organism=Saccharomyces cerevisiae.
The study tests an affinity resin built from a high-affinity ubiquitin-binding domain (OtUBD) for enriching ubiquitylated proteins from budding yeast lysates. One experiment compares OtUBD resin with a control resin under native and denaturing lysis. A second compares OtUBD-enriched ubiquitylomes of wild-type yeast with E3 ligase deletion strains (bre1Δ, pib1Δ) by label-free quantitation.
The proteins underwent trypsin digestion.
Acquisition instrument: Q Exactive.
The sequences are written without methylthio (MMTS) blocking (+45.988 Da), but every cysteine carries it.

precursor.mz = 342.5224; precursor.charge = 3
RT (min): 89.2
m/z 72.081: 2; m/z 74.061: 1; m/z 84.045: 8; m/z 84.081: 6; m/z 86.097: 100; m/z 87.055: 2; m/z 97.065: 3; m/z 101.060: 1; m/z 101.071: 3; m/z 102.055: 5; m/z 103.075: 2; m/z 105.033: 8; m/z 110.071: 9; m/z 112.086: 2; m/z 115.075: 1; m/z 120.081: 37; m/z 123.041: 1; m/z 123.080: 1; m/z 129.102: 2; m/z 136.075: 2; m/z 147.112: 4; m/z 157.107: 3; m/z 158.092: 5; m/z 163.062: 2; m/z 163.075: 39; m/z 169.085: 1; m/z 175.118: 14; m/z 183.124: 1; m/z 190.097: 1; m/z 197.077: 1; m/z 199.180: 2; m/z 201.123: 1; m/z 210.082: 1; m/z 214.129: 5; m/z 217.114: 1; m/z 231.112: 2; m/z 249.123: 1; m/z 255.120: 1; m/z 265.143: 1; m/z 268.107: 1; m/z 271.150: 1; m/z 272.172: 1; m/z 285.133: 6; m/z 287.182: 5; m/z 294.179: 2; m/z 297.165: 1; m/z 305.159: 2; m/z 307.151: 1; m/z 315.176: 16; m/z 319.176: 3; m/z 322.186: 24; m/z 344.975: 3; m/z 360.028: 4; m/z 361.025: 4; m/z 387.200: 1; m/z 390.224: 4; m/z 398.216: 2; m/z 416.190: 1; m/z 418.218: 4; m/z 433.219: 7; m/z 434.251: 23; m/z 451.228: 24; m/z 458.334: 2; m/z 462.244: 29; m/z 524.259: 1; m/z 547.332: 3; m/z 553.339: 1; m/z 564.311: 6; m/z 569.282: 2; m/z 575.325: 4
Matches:
#1 RGTFLEFR | 99%
Modified residues: none; Matched intensity: 70%; Bond coverage: 6 of 7; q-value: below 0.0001; Source protein: Phosphomannomutase (SEC53, P07283); Species: Saccharomyces cerevisiae; Precursor neutral mass: 1024.545 Da; Order taken from the database: R1-G2
Matched peaks:
immonium T: 74.061
immonium E-H2O: 84.045
immonium L/I: 86.097
immonium E: 102.055
immonium R-NH3: 112.086
immonium F: 120.081
y1-H2O: 157.107
b3²⁺: 158.092
y1: 175.118
b2: 214.129
y3-H2O²⁺: 217.114
int TF-H2O: 231.112
int TF: 249.123
a3: 287.182
b3-H2O: 297.165
y2-NH3: 305.159
b3: 315.176
y2: 322.186
y3-H2O: 433.219
a4: 434.251
y3: 451.228
b4: 462.244
a5: 547.332
y4: 564.311
b5: 575.325